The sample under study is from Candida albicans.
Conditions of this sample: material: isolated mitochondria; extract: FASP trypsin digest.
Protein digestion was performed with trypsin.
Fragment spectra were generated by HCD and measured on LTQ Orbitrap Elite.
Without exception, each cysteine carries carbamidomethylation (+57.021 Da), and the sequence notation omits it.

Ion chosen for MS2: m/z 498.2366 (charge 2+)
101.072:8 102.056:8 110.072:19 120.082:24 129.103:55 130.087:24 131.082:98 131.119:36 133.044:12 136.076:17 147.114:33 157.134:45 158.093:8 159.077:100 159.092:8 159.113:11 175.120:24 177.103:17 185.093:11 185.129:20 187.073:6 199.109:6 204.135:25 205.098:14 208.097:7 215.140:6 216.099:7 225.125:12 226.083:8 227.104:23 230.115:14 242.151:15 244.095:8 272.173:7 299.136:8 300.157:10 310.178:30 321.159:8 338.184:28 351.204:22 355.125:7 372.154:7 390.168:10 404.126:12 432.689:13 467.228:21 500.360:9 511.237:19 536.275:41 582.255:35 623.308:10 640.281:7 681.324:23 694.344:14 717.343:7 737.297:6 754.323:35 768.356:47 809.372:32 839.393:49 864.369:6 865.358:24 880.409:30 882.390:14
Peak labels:
101.072,Q immonium
102.056,E immonium
120.082,F immonium
129.103,y1-H2O
130.087,y1-NH3
133.044,C(cam) immonium
147.114,y1
204.135,y2
225.125,b2-NH3
242.151,b2
338.184,b3-H2O
351.204,y3
372.154,internal QNE
404.126,internal NEC
432.689,y7-H2O++
467.228,b4-H2O
511.237,y4
640.281,y5
737.297,y6-NH3
754.323,y6
864.369,y7-H2O
865.358,y7-NH3
882.390,y7
Top hit: IQNECFGK
Match confidence: 0.99
Modifications: only the fixed ones
Elemental formula: C42H66N12O14S
Precursor mass error: +4.4 ppm
Intensity explained: 33%
Bond coverage: 7 of 7
From protein: IMS import disulfide relay-system CHCH-CHCH-like Cx9C domain-containing protein (CAALFM_C500850CA, Q5A1L3)
Organism: Candida albicans
Residues the ladder does not order: none
Likely also present: IADASPEYK, 2+, precursor 497.25. Ions: b2 185.129, b3 300.157, y2 310.178, y4 536.275, y5 623.308, y6 694.344, y7 809.372, y8 880.409